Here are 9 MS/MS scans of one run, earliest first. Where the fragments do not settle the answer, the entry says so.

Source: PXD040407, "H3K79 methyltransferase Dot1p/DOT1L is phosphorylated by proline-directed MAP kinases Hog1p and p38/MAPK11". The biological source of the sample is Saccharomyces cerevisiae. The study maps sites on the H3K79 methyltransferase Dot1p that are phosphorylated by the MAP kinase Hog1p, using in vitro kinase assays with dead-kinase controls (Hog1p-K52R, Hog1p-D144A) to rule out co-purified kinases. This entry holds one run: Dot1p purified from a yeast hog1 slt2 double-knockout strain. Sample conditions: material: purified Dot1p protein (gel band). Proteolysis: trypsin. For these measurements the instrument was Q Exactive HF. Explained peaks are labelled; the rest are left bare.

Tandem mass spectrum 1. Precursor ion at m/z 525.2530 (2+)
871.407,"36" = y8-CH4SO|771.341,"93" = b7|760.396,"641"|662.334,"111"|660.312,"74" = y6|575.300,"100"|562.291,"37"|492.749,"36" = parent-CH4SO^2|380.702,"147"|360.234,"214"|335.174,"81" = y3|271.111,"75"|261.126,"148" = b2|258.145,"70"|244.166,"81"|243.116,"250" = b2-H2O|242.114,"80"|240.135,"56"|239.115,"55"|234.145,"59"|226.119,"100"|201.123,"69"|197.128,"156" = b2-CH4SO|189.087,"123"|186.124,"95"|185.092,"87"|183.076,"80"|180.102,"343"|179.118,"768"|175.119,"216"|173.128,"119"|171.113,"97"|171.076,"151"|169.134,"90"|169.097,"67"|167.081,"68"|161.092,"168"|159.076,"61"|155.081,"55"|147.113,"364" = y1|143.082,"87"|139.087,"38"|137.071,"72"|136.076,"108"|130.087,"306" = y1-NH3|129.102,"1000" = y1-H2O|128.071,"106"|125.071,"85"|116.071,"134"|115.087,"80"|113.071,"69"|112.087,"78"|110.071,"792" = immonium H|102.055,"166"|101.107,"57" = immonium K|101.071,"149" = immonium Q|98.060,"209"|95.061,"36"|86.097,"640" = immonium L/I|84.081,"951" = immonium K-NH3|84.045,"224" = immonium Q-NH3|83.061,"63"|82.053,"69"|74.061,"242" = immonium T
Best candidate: IM(ox)QTSHGMK as its M+1 isotope
Confidence: 40%
Could also be: none of these, probability 60%

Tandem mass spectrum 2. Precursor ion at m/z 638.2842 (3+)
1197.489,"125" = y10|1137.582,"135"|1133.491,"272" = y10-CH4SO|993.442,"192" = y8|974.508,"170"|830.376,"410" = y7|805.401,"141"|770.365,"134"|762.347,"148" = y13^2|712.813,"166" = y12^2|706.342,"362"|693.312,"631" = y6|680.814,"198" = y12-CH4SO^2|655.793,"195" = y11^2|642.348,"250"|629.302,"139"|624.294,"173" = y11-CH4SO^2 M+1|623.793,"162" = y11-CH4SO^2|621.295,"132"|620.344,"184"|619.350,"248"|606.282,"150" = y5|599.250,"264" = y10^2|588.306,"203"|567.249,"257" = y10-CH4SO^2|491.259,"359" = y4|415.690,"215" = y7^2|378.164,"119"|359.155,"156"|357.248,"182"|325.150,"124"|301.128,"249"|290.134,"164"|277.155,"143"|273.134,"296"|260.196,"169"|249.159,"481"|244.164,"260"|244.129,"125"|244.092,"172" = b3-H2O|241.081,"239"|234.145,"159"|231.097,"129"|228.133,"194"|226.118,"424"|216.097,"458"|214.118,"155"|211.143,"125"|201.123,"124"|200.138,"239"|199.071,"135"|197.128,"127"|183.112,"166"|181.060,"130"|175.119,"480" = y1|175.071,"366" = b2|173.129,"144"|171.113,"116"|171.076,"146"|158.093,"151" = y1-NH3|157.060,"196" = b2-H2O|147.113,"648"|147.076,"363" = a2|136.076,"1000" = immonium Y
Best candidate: SSSQVNLGM(ox)YHSDTNTR
Confidence: 99%
Source protein: GTPase-activating protein BEM2/IPL2 (BEM2, P39960)
Protein's organism: Saccharomyces cerevisiae
Peptide ends: one end was not made by the enzyme

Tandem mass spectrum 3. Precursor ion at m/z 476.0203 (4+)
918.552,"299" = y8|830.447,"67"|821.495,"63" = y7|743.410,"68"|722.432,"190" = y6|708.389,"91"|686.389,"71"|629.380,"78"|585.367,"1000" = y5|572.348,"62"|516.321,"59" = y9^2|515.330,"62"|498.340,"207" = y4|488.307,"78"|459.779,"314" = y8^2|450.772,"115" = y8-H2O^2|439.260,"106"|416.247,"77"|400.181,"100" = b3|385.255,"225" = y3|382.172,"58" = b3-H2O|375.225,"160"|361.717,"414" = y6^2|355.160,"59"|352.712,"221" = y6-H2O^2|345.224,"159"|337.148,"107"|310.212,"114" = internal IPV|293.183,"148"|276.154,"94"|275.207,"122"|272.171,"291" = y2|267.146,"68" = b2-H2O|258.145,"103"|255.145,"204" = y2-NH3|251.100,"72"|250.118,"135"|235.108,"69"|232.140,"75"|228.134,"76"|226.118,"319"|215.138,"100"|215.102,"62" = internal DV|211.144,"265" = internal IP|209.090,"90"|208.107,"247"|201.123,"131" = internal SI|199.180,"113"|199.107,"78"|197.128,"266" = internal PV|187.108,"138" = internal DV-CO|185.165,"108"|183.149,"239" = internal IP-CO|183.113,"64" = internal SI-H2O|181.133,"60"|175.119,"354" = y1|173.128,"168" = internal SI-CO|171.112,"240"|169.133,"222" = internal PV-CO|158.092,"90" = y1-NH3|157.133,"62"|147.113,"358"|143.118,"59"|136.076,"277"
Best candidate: (ac)-NKDVENKIPVHSIIPR
Confidence: 85%
Could also be: none of these, probability 15%
Source protein: Ubiquitin carboxyl-terminal hydrolase 3 (UBP3, Q01477)
Protein's organism: Saccharomyces cerevisiae

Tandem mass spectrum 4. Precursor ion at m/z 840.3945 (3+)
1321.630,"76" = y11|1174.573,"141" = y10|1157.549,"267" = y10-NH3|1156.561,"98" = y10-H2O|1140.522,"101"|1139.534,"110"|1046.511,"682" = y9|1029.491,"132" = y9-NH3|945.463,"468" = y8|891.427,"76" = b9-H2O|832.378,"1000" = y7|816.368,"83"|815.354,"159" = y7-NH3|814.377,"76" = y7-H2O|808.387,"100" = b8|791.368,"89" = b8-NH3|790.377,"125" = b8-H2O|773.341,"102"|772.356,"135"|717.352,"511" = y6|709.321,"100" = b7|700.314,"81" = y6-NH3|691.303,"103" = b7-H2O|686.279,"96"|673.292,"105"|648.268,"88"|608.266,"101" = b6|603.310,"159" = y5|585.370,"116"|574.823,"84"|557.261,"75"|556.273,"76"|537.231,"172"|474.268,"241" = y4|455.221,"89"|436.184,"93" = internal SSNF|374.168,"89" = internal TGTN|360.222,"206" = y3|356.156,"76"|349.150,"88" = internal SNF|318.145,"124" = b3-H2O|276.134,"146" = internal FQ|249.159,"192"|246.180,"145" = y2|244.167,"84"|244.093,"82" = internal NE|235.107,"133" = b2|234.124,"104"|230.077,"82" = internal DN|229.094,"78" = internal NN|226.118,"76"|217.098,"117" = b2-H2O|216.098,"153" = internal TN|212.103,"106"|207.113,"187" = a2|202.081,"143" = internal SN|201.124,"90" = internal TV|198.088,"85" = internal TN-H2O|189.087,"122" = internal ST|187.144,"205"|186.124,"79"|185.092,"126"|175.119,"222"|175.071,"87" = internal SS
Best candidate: FSTGTNTVTSSNFQTIDNENNVK as its M+1 isotope
Confidence: 98%
Source protein: Putative transcription factor SEF1 (SEF1, P34228)
Protein's organism: Saccharomyces cerevisiae

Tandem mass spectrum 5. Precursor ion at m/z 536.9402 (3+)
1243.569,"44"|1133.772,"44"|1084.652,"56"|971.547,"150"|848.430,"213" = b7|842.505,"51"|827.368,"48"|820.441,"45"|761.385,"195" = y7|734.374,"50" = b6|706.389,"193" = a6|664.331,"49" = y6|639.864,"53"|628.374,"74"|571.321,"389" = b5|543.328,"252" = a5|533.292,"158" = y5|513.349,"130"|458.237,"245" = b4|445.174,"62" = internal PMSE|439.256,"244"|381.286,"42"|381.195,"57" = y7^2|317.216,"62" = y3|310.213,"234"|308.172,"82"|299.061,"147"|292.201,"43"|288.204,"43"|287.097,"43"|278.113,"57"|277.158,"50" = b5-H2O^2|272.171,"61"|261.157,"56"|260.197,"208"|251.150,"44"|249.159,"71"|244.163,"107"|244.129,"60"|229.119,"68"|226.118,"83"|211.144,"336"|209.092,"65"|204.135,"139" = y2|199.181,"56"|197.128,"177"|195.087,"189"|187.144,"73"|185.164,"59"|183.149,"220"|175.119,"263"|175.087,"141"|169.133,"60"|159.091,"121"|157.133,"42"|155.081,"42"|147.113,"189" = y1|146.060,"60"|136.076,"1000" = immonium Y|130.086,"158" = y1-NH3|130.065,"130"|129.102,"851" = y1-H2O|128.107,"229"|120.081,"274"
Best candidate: (ac)-RSTAIYNPMSEIGK
Confidence: 75%
Could also be: none of these, probability 25%

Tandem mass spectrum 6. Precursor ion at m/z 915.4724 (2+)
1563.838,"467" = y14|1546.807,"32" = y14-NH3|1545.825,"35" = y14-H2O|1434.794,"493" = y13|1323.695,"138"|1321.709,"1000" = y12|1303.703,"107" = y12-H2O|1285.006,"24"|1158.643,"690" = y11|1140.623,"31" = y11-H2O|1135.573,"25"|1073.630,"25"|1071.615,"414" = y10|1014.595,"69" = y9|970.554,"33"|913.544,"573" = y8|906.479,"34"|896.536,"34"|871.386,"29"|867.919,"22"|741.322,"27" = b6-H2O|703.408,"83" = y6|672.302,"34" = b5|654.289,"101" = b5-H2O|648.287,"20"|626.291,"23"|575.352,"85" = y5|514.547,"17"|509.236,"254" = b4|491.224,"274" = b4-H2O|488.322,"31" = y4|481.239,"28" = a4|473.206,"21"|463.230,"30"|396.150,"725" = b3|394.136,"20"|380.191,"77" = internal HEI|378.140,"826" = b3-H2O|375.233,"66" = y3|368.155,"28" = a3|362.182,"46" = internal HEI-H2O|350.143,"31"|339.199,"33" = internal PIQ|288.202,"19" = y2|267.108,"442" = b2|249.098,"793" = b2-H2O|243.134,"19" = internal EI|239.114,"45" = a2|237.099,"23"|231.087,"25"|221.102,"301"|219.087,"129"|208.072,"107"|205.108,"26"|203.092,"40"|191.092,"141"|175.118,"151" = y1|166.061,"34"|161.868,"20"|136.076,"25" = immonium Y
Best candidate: (ac)-SHEIYSGTPIQSISLR
Confidence: 90%
Source protein: Histone-lysine N-methyltransferase, H3 lysine-79 specific (DOT1, Q04089)
Protein's organism: Saccharomyces cerevisiae

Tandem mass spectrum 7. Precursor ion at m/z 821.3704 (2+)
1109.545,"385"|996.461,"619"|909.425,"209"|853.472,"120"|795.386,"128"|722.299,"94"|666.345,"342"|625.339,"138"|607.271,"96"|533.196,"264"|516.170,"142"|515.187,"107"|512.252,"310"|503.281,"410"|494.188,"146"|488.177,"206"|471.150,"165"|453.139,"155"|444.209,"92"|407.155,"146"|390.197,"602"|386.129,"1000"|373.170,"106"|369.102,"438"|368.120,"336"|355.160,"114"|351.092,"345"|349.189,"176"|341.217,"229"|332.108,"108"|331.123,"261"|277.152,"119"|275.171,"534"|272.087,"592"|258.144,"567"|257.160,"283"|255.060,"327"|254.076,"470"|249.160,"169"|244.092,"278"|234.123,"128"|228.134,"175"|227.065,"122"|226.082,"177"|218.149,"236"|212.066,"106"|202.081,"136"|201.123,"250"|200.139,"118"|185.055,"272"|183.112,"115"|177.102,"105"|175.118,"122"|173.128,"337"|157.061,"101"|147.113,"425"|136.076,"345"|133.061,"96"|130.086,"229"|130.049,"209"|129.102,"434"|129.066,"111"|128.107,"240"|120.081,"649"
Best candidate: no peptide assigned

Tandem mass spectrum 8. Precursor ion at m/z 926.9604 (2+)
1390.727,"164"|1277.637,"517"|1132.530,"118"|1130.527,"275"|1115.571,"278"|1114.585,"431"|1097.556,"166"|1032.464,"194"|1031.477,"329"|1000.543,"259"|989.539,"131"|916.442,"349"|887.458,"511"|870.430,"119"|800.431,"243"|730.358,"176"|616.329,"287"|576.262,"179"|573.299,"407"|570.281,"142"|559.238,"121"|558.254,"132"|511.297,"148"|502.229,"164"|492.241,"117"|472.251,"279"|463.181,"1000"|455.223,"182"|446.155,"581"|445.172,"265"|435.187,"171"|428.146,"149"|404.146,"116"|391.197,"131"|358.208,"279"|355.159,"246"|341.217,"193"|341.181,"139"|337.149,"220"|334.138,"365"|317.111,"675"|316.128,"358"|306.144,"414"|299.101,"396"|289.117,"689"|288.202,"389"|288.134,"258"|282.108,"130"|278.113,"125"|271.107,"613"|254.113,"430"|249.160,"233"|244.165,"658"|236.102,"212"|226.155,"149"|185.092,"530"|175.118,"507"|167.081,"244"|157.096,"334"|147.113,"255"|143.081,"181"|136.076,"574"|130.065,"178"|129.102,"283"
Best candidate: unassigned

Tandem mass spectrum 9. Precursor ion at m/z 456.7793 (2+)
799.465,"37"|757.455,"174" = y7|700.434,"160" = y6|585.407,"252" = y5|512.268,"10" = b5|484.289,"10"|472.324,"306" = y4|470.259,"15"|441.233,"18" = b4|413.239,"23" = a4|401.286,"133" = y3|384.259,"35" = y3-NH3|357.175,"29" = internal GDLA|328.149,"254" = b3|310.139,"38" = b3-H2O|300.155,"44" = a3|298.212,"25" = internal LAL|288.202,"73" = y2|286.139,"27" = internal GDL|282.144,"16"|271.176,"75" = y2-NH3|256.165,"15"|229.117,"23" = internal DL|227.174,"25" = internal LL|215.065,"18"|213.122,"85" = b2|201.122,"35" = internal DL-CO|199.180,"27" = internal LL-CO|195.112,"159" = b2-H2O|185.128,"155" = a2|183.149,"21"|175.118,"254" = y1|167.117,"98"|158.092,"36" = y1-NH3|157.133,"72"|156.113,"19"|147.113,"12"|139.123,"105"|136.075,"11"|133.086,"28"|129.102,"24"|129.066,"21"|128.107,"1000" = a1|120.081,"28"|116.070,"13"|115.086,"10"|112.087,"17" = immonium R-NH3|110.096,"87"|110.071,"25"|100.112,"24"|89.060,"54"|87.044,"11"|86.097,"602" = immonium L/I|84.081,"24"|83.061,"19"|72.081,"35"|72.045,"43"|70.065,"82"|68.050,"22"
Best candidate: (ac)-LGDLALLR
Confidence: 90%
Source protein: Protein SSD1 (SSD1, P24276)
Protein's organism: Saccharomyces cerevisiae